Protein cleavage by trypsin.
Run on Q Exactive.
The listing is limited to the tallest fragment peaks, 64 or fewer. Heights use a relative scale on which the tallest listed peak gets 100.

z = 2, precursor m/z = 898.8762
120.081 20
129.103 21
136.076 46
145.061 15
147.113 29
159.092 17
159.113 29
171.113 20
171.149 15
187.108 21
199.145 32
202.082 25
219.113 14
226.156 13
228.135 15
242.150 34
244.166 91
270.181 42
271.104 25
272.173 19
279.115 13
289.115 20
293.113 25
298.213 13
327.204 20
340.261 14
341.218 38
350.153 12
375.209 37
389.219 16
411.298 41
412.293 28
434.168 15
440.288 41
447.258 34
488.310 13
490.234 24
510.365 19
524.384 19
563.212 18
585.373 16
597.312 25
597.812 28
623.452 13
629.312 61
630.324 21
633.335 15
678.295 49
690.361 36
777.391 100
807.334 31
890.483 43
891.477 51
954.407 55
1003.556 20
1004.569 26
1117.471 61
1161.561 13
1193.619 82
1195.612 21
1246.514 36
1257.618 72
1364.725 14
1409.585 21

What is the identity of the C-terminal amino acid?
K, lysine.

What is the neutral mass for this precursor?
1795.738 Da; that is (m/z − 1.00728) times 2.

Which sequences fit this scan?
VSGGSYEYFEGMDMPK (confidence 90%)

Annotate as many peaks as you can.
120.081 = immonium F | 129.103 = y1-H2O | 136.076 = immonium Y | 147.113 = y1 | 159.113 = a2 | 187.108 = b2 | 202.082 = int(SGG) | 226.156 = y2-H2O | 244.166 = y2 | 289.115 = int(SGGS) | 375.209 = y3 | 490.234 = y4 | 678.295 = y6 | 807.334 = y7 | 954.407 = y8 | 1117.471 = y9 | 1246.514 = y10 | 1409.585 = y11